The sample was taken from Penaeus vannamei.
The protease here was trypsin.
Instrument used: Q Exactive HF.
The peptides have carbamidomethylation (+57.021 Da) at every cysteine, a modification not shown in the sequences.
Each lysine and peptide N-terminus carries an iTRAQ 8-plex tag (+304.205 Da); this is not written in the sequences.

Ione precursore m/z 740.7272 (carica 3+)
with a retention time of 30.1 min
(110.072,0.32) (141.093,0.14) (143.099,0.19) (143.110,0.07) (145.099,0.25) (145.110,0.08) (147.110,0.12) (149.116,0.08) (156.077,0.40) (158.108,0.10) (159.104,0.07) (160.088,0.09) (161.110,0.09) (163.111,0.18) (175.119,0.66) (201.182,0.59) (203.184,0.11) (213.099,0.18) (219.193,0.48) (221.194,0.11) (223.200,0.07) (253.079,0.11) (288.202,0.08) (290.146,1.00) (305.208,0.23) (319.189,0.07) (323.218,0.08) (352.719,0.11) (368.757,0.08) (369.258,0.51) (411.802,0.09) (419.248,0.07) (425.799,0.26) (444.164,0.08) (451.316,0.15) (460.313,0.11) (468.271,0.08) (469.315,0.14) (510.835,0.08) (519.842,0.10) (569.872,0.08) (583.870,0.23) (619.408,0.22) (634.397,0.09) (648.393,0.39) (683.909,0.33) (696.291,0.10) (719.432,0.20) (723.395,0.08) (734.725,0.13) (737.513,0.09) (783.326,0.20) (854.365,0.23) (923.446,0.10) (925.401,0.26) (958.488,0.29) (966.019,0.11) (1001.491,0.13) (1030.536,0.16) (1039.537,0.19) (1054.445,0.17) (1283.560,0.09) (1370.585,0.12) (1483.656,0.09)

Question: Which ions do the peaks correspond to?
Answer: 175.119 = y(1) +R, 290.146 = y(2) +D, 696.291 = y(6), 783.326 = y(7) +S, 854.365 = y(8) +A, 925.401 = y(9) +A, 1054.445 = y(10) +E, 1283.560 = y(12) +TQ, 1370.585 = y(13) +S, 1483.656 = y(14) +L, 737.513 = b(1) +K, 369.258 = b(1) 2+, 425.799 = b(2) 2+ +L, 469.315 = b(3) 2+ +S, 519.842 = b(4) 2+ +T, 583.870 = b(5) 2+ +Q, 648.393 = b(6) 2+ +E, 683.909 = b(7) 2+ +A, 719.432 = b(8) 2+ +A, 966.019 = b(13) 2+, 460.313 = b(3)-H2O 2+, 510.835 = b(4)-H2O 2+, 734.725 = precursor-H2O 3+

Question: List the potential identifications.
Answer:
#1 KLSTQEAASSFGDDR - 0.99

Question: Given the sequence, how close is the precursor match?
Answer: Expected m/z 740.7287; deviation -2.1 ppm.

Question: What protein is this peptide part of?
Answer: Propionyl-CoA carboxylase alpha chain, mitochondrial (C7M84_006250, A0A3R7QR84), residues 232 to 246.